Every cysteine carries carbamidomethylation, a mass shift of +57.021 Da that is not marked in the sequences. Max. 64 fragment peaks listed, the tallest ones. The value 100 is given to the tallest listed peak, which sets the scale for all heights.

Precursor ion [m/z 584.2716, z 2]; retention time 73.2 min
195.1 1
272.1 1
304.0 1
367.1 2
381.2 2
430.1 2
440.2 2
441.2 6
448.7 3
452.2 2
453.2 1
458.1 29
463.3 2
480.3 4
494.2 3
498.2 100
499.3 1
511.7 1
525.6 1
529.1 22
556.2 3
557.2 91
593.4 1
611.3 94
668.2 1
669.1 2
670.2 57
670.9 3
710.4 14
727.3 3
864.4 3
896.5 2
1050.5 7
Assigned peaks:
498.2 → y4
611.3 → y5
710.4 → y6
896.5 → y7
448.7 → y7²⁺
458.1 → b3
557.2 → b4
670.2 → b5
727.3 → b6
864.4 → b7
1050.5 → b8
430.1 → a3
529.1 → a4 or y8²⁺
499.3 → y4 iso1
Match: (pyro)-QCWVLGHWV
How sure: almost certain
Formula: C56H74N14O12S
Calculated monoisotopic mass: 1166.5331 Da
Error: -3.8 ppm
Explained intensity: 91%
Cleavages seen: 7 of 8
Measured neutral mass: 1166.529 Da

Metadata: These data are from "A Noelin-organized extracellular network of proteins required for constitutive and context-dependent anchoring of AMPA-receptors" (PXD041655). Species listed for the study: Mus musculus and Rattus norvegicus. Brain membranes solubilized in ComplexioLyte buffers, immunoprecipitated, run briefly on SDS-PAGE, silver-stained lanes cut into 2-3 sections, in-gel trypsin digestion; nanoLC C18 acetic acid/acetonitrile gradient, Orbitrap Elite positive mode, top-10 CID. Sample conditions: method: Orbitrap Elite, nanoLC-MS/MS, CID top-10, positive; genotype: wild type; treatment: affinity purification with anti-GluA1-4 antibody mix. The digest was prepared with trypsin. Fragmentation was done with CID. Low-resolution MS/MS; allow 0.5 m/z on fragment masses.